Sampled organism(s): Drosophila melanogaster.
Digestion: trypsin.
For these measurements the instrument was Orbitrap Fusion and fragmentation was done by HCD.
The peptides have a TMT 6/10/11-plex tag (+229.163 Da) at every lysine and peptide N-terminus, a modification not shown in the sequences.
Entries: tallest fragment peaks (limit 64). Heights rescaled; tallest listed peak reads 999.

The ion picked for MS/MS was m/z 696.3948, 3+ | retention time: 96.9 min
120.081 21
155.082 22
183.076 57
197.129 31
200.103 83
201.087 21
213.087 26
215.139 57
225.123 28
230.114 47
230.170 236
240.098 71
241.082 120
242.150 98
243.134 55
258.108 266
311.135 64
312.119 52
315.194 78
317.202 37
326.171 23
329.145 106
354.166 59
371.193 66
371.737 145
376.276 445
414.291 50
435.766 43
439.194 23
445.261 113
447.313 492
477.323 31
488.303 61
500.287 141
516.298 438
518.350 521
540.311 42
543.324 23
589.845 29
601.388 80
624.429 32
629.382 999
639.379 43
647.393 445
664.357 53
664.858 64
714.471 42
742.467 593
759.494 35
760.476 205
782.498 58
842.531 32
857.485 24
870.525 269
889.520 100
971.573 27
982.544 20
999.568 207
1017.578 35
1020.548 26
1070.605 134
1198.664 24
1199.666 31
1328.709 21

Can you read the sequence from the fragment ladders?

The precursor's neutral mass is 2086.163 Da, given m/z 696.3948 and charge 3+.

y ladder, read from the C-terminal end, beginning with water plus a proton (19.018):
y1 376.276: +357.258 = K(+229.16)
y2 447.313: +71.037 = A
y3 518.350: +71.037 = A
y4 647.393: +129.043 = E
y5 760.476: +113.083 = L/I
y6 889.520: +129.044 = E
y7 1017.578: +128.058 = Q
Step from the final y ion to the whole peptide (MH+): 1069.59 = a gap that this step does not resolve

b series, read from the N-terminus, beginning at a proton (1.007):
b1 317.202: +316.195 = S with the terminal +229.16
b2 445.261: +128.059 = Q
b3 516.298: +71.037 = A
b4 629.382: +113.084 = L/I
b5 742.467: +113.085 = L/I
b6 870.525: +128.058 = Q
b7 999.568: +129.043 = E
b8 1070.605: +71.037 = A
b9 1198.664: +128.059 = Q

Spectrum assigned to SQALLQEAQELEAAK (calc. 2086.168 Da). Note that the steps do not separate L from I.

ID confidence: 99%
Identified fragments: 183.076 = int(EA-H2O) | 200.103 = int(QA) | 201.087 = int(EA) | 215.139 = int(EL-CO) | 225.123 = int(EL-H2O) | 230.114 = int(QE-CO) | 230.170 = tag ion | 240.098 = int(QE-H2O) | 242.150 = int(LQ) | 243.134 = int(EL) | 258.108 = int(QE) | 311.135 = int(QEA-H2O) | 315.194 = y4-H2O(2+) | 317.202 = b1 | 329.145 = int(QEA) | 371.193 = int(LQE) | 371.737 = y5-H2O(2+) | 376.276 = y1 | 445.261 = b2 | 447.313 = y2 | 488.303 = a3 | 500.287 = y7-H2O(2+) | 516.298 = b3 | 518.350 = y3 | 601.388 = a4 | 629.382 = b4 | 647.393 = y4 | 664.357 = y10-H2O(2+) | 664.858 = y10-H2O(2+) isotope | 714.471 = a5 | 742.467 = b5 | 760.476 = y5 | 842.531 = a6 | 870.525 = b6 | 889.520 = y6 | 971.573 = a7 | 982.544 = b7-NH3 | 999.568 = b7 | 1017.578 = y7 | 1070.605 = b8 | 1198.664 = b9 | 1199.666 = b9 isotope